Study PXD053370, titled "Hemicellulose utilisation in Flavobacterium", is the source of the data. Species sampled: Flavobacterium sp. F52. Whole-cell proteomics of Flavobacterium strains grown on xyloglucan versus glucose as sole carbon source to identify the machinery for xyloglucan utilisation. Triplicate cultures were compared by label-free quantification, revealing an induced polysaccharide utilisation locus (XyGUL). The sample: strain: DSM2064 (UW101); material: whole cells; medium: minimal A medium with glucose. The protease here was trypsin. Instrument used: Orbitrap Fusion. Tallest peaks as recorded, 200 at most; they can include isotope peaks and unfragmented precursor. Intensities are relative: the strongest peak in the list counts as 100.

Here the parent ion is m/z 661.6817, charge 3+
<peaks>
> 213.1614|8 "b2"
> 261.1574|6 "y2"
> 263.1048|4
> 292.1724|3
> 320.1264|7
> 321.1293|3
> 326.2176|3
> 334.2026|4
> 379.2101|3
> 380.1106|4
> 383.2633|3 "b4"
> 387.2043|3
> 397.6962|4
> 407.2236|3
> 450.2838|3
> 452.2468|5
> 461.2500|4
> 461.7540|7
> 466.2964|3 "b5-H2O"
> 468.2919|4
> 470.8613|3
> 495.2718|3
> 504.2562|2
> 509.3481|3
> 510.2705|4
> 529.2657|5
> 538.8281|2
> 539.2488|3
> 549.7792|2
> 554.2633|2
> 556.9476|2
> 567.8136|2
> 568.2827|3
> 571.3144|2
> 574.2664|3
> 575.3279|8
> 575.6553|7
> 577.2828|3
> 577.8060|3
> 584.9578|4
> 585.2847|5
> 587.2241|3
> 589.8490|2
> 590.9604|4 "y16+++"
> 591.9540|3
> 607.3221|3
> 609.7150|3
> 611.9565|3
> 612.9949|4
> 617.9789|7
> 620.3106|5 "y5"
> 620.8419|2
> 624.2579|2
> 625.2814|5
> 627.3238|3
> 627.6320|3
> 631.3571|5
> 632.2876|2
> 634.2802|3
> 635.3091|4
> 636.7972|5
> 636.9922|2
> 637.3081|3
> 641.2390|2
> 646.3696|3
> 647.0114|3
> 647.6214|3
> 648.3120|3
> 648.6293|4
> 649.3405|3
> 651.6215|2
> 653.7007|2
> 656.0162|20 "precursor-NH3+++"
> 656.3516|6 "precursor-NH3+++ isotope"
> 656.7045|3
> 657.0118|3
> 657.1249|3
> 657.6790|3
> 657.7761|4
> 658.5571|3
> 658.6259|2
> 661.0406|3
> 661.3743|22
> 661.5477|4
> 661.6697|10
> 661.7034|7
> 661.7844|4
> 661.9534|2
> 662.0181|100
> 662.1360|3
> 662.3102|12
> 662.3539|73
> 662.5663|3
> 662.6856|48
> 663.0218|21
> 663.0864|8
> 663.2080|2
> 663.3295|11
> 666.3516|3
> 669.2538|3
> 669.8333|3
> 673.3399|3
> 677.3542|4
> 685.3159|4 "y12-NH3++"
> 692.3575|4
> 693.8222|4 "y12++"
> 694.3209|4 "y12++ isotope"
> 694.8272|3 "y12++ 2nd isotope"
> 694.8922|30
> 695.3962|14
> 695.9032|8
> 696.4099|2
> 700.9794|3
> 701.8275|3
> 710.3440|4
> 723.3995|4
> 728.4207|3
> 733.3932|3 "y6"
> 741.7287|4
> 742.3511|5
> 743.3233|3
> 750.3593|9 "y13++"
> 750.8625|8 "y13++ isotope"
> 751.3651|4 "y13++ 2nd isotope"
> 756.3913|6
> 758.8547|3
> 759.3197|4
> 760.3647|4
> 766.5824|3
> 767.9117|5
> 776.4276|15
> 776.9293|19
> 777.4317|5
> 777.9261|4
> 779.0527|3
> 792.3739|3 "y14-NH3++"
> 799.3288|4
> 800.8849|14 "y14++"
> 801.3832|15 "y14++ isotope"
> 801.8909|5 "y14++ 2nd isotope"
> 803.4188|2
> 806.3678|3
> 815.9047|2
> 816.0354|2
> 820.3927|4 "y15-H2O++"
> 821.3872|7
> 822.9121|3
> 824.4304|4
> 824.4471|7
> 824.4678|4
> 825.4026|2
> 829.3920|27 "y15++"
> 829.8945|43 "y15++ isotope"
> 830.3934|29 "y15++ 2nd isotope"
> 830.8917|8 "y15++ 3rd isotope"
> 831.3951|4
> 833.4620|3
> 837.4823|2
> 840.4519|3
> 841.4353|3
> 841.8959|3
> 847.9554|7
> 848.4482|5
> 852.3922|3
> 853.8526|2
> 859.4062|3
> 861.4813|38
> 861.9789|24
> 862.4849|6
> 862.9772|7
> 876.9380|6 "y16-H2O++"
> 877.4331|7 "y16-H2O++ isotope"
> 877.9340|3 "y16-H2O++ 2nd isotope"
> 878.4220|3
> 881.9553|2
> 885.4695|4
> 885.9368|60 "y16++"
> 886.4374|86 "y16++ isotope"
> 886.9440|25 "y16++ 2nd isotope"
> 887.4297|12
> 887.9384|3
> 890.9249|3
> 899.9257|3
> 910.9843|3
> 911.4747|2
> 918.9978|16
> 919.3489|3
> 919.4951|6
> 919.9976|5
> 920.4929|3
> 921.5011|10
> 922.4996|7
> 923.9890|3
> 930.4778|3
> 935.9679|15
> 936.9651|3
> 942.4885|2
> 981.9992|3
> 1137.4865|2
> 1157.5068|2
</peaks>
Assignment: IVIGTIDSQDHAIDMINK [90%]
Mods: none
Molecular formula: C85H143N23O29S
Error: +4.5 ppm
Share of listed intensity explained: 30%
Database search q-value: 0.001
Observed mass: 1982.023 Da